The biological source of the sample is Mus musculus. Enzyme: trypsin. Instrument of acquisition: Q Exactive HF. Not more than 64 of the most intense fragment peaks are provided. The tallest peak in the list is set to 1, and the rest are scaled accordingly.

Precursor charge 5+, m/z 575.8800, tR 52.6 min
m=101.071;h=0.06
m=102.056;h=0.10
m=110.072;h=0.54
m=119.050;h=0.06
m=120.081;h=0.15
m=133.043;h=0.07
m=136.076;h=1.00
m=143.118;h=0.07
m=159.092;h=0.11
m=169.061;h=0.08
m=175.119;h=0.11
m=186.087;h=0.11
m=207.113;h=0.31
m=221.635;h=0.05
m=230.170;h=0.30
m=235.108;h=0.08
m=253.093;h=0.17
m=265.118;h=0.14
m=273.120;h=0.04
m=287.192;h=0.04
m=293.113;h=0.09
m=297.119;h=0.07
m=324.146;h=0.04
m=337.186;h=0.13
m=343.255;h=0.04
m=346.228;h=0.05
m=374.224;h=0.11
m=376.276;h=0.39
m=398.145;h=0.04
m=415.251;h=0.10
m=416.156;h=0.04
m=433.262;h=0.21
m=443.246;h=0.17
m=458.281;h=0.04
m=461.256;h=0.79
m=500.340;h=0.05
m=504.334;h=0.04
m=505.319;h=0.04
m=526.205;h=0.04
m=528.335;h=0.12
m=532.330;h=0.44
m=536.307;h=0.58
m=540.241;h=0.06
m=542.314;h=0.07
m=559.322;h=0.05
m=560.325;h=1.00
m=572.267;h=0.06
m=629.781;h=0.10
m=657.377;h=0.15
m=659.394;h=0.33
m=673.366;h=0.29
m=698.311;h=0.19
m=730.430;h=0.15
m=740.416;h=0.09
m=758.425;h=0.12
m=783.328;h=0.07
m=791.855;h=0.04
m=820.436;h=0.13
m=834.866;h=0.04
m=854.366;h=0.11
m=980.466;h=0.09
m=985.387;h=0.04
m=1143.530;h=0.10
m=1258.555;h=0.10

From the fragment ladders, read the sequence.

The precursor m/z of 575.8800 at charge 5+ translates to a neutral mass of 2874.364 Da.

y series, read from the C-terminus, beginning at water plus a proton (19.018):
y1 376.276: +357.258 = K(+229.16)
y2 536.307: +160.031 = C(+57.02)
y3 673.366: +137.059 = H
y4 820.436: +147.070 = F
y5 980.466: +160.030 = C(+57.02)
y6 1143.530: +163.064 = Y
y7 1258.555: +115.025 = D
The last y ion falls 1616.82 short of MH+, which corresponds to residues not identified by this step

b series, read from the N-terminus, starting from a proton (1.007):
b1 287.192: +286.185 = G with the terminal +229.16
b2 374.224: +87.032 = S
b3 461.256: +87.032 = S
b4 560.325: +99.069 = V
b5 659.394: +99.069 = V
b6 730.430: +71.036 = A

Given the precursor mass, the b ion at 730.430 and the y ion at 1258.555 break bonds that are 887.39 apart: residues not identified by this step

Reading, N- to C-terminus: [TMT6plex]-GSSVVA<gap 887.39>DYC[Carbamidomethyl]FHC[Carbamidomethyl]K[TMT6plex] (unresolved stretches are given as masses).

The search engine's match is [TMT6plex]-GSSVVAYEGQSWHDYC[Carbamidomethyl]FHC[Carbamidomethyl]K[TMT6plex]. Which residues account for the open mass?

YEGQSWH weighs 887.356, for the gap of 887.39.
Peptide mass: 2874.326 Da (calculated).

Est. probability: 0.90
Annotation: 376.28 y1 +K[TMT6plex], 536.31 y2 +C[Carbamidomethyl], 673.37 y3 +H, 337.19 y3^2+, 820.44 y4 +F, 980.47 y5 +C[Carbamidomethyl], 1143.53 y6 +Y, 572.27 y6^2+, 1258.56 y7 +D, 629.78 y7^2+, 698.31 y8^2+ +H, 834.87 y10^2+ +SW, 287.19 b1 +[TMT6plex]-G, 374.22 b2 +S, 461.26 b3 +S, 560.33 b4 +V, 659.39 b5 +V, 730.43 b6 +A, 443.25 b3-H2O, 542.31 b4-H2O, 346.23 a2, 433.26 a3, 532.33 a4, 186.09 GQ internal, 207.11 AY-CO internal, 235.11 AY internal, 253.09 HD internal, 265.12 YE-CO internal, 273.12 GQS internal, 293.11 YE internal, 324.15 WH internal, 416.16 HDY internal, 526.21 SWHD internal, 101.07 Imm-Q, 102.06 Imm-E, 110.07 Imm-H, 120.08 Imm-F, 133.04 Imm-C(cam), 136.08 Imm-Y, 159.09 Imm-W, 230.17 intact tag